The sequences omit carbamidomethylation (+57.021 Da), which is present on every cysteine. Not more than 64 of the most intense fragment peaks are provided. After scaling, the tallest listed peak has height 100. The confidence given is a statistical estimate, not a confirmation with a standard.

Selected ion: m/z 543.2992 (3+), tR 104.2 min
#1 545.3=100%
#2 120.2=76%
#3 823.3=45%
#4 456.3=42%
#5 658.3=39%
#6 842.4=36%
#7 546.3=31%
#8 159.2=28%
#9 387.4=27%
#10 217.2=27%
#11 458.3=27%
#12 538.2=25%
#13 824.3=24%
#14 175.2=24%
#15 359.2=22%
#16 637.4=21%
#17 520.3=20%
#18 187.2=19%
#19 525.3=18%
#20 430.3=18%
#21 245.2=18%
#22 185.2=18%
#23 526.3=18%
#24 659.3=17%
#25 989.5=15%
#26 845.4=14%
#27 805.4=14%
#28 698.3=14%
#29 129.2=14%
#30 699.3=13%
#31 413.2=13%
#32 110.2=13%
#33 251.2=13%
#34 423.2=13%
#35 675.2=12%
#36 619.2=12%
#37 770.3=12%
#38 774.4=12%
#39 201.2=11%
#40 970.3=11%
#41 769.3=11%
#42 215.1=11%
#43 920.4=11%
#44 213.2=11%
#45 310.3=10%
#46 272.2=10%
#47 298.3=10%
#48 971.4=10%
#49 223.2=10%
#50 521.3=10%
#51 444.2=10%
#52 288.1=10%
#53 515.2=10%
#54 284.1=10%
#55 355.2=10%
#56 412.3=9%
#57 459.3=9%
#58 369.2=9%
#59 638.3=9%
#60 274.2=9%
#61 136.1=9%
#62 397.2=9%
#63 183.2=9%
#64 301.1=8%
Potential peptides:
1. HIDATVADFLSALVR | 99%
Formula: C73H118N20O22
Calculated mass: 1626.8730 Da
Error: +1.7 ppm
Explained intensity: 45%
Backbone bonds with an ion: 10 of 14
Fragment ions: 120.2 [immonium F]; 175.2 [y1]; 251.2 [b2]; 274.2 [y2]; 412.3 [b8++]; 458.3 [y4]; 459.3 [y4 13C]; 520.3 [b5-H2O]; 538.2 [b5]; 545.3 [y5]; 546.3 [y5 13C]; 637.4 [b6]; 638.3 [b6 13C]; 658.3 [y6]; 659.3 [y6 13C]; 805.4 [y7]; 823.3 [b8]; 824.3 [b8 13C]; 920.4 [y8]; 970.3 [b9]

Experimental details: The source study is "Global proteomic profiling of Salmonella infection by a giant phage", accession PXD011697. The sample material stems from Salmonella phage SPN3US. Protease for the digest: trypsin. The instrument used was Orbitrap Fusion Lumos. Low-resolution MS/MS; allow 0.5 m/z on fragment masses.